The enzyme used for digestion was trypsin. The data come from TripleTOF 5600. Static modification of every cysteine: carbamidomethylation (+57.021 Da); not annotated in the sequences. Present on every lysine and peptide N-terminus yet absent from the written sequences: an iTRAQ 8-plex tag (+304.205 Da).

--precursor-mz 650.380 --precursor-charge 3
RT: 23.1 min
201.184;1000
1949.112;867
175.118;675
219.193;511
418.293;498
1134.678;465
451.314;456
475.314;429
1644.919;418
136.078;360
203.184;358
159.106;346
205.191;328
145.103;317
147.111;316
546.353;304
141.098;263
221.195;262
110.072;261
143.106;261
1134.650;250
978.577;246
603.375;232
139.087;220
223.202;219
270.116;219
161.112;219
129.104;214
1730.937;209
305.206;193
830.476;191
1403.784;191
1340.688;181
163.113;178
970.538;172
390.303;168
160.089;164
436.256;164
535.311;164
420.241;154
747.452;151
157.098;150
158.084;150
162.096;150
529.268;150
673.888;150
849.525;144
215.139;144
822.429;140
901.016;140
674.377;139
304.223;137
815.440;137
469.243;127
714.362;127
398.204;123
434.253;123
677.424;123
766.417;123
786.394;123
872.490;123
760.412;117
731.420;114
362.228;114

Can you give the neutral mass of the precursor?
The calculation (m/z − 1.00728) × 3 returns 1948.118 Da.

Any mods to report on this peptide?
Nope.

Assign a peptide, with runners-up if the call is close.
LGAGPDGVEEIKR
Certainty: 99%

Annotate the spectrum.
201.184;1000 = ?
1949.112;867 = parent
175.118;675 = y_1
219.193;511 = ?
418.293;498 = b_1
1134.678;465 = y_7
451.314;456 = ?
475.314;429 = b_2
1644.919;418 = ?
136.078;360 = ?
203.184;358 = ?
159.106;346 = ?
205.191;328 = ?
145.103;317 = ?
147.111;316 = ?
546.353;304 = b_3
141.098;263 = ?
221.195;262 = ?
110.072;261 = ?
143.106;261 = ?
1134.650;250 = ?
978.577;246 = y_5
603.375;232 = b_4
139.087;220 = ?
223.202;219 = ?
270.116;219 = ?
161.112;219 = ?
129.104;214 = ?
1730.937;209 = ?
305.206;193 = ?
830.476;191 = ?
1403.784;191 = y_10
1340.688;181 = ?
163.113;178 = ?
970.538;172 = ?
390.303;168 = a_1
160.089;164 = ?
436.256;164 = ?
535.311;164 = ?
420.241;154 = ?
747.452;151 = ?
157.098;150 = ?
158.084;150 = ?
162.096;150 = ?
529.268;150 = ?
673.888;150 = y_9++
849.525;144 = ?
215.139;144 = ?
822.429;140 = ?
901.016;140 = ?
674.377;139 = ?
304.223;137 = ?
815.440;137 = ?
469.243;127 = ?
714.362;127 = ?
398.204;123 = ?
434.253;123 = ?
677.424;123 = ?
766.417;123 = y_12++
786.394;123 = ?
872.490;123 = b_7
760.412;117 = ?
731.420;114 = ?
362.228;114 = ?